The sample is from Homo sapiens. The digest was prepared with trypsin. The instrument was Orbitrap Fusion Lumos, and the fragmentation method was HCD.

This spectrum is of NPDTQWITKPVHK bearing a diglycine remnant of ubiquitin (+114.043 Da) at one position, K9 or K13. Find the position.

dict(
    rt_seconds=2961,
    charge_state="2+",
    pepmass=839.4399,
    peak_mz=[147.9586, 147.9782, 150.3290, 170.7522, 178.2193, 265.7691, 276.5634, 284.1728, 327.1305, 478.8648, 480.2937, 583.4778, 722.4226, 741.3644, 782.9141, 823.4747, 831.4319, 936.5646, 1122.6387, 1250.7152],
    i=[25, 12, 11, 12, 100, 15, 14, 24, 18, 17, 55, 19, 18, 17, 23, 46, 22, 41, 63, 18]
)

It is K9, and not K13, that fits y2 at 284.1728 and y4 at 480.2937. The peptide is NPDTQWITK(gg)PVHK; the site is K9.

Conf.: confident, 99%
Ion assignments:
y2	284.17
b3	327.13
y4	480.29
y5	722.42
y6	823.47
y7	936.56
y8	1122.64
y9	1250.72